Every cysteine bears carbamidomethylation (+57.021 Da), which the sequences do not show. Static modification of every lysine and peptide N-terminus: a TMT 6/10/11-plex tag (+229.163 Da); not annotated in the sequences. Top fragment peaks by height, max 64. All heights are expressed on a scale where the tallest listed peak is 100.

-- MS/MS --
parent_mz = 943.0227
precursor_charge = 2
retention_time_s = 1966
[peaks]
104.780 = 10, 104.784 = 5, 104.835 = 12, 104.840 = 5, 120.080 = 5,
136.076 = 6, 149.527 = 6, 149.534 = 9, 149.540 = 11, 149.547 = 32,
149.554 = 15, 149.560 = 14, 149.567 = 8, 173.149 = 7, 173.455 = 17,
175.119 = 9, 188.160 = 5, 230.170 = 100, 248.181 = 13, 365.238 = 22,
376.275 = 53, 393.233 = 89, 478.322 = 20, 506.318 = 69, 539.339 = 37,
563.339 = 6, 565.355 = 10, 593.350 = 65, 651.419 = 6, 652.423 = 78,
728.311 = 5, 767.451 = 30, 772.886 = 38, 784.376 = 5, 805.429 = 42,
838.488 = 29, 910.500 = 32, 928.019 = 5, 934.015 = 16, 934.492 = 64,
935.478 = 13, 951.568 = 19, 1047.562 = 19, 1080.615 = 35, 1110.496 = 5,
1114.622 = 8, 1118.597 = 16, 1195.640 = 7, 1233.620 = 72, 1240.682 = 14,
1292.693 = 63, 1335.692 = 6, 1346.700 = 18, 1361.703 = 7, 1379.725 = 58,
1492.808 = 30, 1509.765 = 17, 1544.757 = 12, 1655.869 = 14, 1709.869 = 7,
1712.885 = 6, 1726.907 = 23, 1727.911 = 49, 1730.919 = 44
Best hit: YISPDQ[Deamidated]LADLYK
Probability: 99%
Other contenders: n/a
Theoretical neutral mass: 1884.0286 Da; Precursor mass error: +1.2 ppm; Share of listed intensity explained: 65%; Cleavages seen: 11 of 11; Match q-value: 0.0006; From protein: Alpha-enolase (ENO1, P06733); Location: 270-281; Neutral mass: 1884.031 Da; Residues whose order the peaks leave open: none
Marked peaks: 376.275 -> y1, 539.339 -> y2, 652.423 -> y3, 767.451 -> y4, 838.488 -> y5, 951.568 -> y6, 1080.615 -> y7, 1195.640 -> y8, 1292.693 -> y9, 1379.725 -> y10, 1492.808 -> y11, 393.233 -> b1, 506.318 -> b2, 593.350 -> b3, 805.429 -> b5, 1047.562 -> b7, 1118.597 -> b8, 1233.620 -> b9, 1346.700 -> b10, 1509.765 -> b11, 1361.703 -> y10-18, 365.238 -> a1, 478.322 -> a2, 565.355 -> a3, 934.015 -> prec-18^2+, 136.076 -> Imm-Y, 230.170 -> whole tag

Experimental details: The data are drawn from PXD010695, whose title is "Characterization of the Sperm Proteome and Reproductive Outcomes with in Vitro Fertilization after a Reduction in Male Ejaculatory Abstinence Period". The sample comes from Homo sapiens. The study asks why semen from a short ejaculatory abstinence gives better sperm quality and IVF outcomes. Normal men gave a semen sample after 3–7 days of abstinence and a second one after 1–3 hours, and sperm proteomes and protein lysine modifications were compared between the two abstinence periods. The sample: material: sperm from semen; clinical group: normal. Peptides were produced with trypsin as the protease. Recorded with HCD fragmentation (instrument: Orbitrap Fusion).